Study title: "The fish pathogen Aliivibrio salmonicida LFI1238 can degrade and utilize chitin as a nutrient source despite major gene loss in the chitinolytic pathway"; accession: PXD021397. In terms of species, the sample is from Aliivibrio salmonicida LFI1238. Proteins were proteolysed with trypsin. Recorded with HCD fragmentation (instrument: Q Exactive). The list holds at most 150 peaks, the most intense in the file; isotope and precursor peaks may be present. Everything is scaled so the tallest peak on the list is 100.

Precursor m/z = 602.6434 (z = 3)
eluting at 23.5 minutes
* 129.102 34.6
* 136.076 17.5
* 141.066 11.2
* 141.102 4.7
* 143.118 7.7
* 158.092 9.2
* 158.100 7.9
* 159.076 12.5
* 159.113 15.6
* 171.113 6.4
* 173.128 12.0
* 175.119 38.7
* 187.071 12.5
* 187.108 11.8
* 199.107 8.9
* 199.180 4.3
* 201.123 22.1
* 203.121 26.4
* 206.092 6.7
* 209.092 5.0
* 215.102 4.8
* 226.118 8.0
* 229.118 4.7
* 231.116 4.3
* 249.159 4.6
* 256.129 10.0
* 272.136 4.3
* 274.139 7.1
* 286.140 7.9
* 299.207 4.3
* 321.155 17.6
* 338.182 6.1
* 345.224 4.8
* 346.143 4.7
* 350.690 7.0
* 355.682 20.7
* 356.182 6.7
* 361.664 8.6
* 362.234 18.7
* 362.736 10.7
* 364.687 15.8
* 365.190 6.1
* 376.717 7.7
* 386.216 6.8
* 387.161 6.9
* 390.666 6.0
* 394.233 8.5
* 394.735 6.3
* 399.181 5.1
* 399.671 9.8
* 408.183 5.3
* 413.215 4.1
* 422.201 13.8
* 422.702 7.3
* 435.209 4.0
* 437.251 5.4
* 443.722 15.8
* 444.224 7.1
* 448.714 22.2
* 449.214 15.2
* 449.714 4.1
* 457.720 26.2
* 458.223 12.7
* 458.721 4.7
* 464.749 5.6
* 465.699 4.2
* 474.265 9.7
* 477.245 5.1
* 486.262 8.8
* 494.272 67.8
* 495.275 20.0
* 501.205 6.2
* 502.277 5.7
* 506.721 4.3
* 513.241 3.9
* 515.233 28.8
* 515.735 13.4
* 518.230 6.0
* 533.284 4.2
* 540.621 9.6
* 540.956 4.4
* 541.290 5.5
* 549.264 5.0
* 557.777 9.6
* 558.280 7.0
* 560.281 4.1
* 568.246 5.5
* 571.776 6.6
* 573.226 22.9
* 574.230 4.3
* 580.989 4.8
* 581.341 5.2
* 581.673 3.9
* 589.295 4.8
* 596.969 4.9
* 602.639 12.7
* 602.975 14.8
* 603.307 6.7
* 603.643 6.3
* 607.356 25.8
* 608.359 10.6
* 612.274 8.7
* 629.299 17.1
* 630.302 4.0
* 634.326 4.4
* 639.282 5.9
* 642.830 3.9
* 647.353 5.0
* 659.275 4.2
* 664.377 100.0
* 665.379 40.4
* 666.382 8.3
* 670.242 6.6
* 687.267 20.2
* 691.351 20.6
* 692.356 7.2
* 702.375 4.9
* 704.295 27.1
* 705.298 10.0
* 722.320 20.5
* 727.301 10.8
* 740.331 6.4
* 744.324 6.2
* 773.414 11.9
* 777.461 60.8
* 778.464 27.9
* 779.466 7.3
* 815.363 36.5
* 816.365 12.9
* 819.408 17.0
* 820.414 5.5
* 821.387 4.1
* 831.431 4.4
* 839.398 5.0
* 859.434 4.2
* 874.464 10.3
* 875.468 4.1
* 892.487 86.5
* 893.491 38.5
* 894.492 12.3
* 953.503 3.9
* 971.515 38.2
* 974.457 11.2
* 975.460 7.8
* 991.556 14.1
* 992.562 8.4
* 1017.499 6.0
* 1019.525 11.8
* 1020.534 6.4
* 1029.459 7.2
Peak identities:
- 136.076: Y immonium
- 143.118: int LG-CO
- 158.092: y1-NH3
- 159.076: a2
- 171.113: int LG
- 175.119: y1
- 187.071: b2
- 187.108: int VD-CO
- 201.123: int DL-CO
- 215.102: int VD
- 229.118: int DL
- 272.136: int DR
- 286.140: int DLG
- 321.155: y2-NH3
- 338.182: y2
- 387.161: int DDR
- 399.181: b7-H2O++
- 399.671: b7-NH3++
- 408.183: b7++
- 437.251: y3
- 448.714: b8-H2O++
- 449.214: b8-H2O++ M+1
- 449.714: b8-H2O++ M+2
- 457.720: b8++
- 458.223: b8++ M+1
- 458.721: b8++ M+2
- 477.245: y4-NH3
- 494.272: y4
- 495.275: y4 M+1
- 501.205: int DRDN
- 502.277: y13+++
- 506.721: b9-NH3++
- 515.233: b9++
- 515.735: b9++ M+1
- 540.621: y14+++
- 540.956: y14+++ M+1
- 541.290: y14+++ M+2
- 571.776: b10++
- 573.226: b5
- 574.230: b5 M+1
- 596.969: p-NH3+++
- 602.639: p+++
- 602.975: p+++ M+1
- 603.307: p+++ M+2
- 603.643: p+++ M+3
- 607.356: y5
- 608.359: y5 M+1
- 647.353: y6-NH3
- 659.275: a6
- 664.377: y6
- 665.379: y6 M+1
- 666.382: y6 M+2
- 670.242: b6-NH3
- 687.267: b6
- 777.461: y7
- 778.464: y7 M+1
- 779.466: y7 M+2
- 815.363: b7
- 816.365: b7 M+1
- 859.434: y15-NH3++
- 892.487: y8
- 893.491: y8 M+1
- 894.492: y8 M+2
- 991.556: y9
- 992.562: y9 M+1
- 1029.459: b9
Best match: ADDRDNKVDLGIGVYR [very strong, 99%]
Molecular formula: C76H124N24O27; Theoretical neutral mass: 1804.9068 Da; Precursor mass error: +0.9 ppm; Backbone bonds with an ion: 13 of 15; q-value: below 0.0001; From protein: Amino acid biosynthesis aminotransferase (VSAL_II0789, B6ES58); Position in protein: 22-37